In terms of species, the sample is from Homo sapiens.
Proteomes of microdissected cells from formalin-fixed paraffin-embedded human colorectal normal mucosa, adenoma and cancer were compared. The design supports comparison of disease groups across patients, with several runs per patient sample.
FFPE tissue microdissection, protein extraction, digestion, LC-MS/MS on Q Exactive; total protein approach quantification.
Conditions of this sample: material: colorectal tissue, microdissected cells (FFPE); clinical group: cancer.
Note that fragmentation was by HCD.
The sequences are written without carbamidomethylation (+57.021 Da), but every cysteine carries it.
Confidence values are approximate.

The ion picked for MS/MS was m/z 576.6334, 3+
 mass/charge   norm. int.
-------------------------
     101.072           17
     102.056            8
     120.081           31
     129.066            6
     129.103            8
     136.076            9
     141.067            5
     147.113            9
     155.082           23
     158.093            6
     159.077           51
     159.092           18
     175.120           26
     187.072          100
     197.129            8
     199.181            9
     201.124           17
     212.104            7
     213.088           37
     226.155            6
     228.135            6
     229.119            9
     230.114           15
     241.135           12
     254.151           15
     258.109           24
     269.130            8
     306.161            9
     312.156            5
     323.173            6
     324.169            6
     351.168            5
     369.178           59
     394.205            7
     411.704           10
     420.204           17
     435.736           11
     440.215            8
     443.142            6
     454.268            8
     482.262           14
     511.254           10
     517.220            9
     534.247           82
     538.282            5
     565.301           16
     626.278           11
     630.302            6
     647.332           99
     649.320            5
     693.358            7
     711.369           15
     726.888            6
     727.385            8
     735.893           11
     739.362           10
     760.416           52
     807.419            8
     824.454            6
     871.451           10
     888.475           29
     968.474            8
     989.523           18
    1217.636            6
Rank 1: N(+0.98)AAPGVDLTQLLNNMR
P(correct): 99%
Modifications: deamidation on N1 | Formula: C72H122N22O25S | Mass error: +6.4 ppm | Matched intensity: 73% | From protein: Keratin, type I cytoskeletal 10 (KRT10, P13645) | Location: 307-322 | Taxon: Homo sapiens | Measured neutral mass: 1726.878 Da | Residues whose order the peaks leave open: N1-A2, P4-V6
Fragment annotation:
immonium Q	101.072
internal PG	155.082
y1-17	158.093
a2	159.077
y1	175.120
b2	187.072
internal DL-28	201.124
internal LN	228.135
internal DL	229.119
a3	230.114
internal PGV	254.151
b3	258.109
y2	306.161
y5^2	324.169
internal PGVD	369.178
y3	420.204
internal PGVDL	482.262
b6	511.254
y4-17	517.220
y4	534.247
b7	626.278
y5-17	630.302
y5	647.332
a8	711.369
y13-18^2	726.888
y13-17^2	727.385
y13^2	735.893
b8	739.362
y6	760.416
y7-17	871.451
y7	888.475
b10	968.474
y8	989.523
y10	1217.636